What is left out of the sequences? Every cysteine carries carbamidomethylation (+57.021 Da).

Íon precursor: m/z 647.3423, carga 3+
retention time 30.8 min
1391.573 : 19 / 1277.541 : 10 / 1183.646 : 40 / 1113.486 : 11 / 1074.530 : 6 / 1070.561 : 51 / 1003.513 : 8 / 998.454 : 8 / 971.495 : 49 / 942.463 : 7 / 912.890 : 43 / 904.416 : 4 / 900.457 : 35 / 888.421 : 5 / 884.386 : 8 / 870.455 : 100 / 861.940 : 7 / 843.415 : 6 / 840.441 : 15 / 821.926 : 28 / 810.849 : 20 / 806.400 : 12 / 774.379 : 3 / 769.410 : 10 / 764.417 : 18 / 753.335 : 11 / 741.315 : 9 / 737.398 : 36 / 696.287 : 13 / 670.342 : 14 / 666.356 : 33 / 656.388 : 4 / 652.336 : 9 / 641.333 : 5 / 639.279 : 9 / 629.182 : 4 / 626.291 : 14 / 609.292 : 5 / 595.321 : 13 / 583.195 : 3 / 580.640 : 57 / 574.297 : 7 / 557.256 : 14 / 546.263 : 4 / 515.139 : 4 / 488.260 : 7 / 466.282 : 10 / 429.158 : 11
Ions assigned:
y3+ +YRK	466.282
y4+ +E	595.321
y5+ +A	666.356
y6+ +A	737.398
y7+ +Y	900.457
y8+ +A	971.495
y9+ +V	1070.561
y10+ +I	1183.646
y13++ +SEK	764.417
y14++ +D	821.926
y15+++ +P	580.640
b8+	870.455
y15-NH3++	861.940
precursor-H2O+++	641.333
int PDSEK	557.256
int PDSEKI	670.342
ID: SLPDSEKIVAYAAEYRK (99%)
PTMs: none | Formula: C87H138N22O28 | Calculated mass: 1939.0051 Da | Intensity explained: 62% | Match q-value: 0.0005 | Stretches of unproven order: S1-L2, S5-K7, Y15-K17
Another precursor seems to contribute: IGFDLDYDEKDSSYNR/3 at m/z 646.29, with y5+ 626.291, y6+ 741.315, y8+ 998.454, y9+ 1113.486, y11+ 1391.573

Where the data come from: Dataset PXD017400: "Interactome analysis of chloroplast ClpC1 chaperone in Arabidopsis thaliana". organism=Arabidopsis thaliana. Conditions of this sample: material: rosette leaf, StrepTactin affinity eluate. Digestion: trypsin. The instrument used was Q Exactive.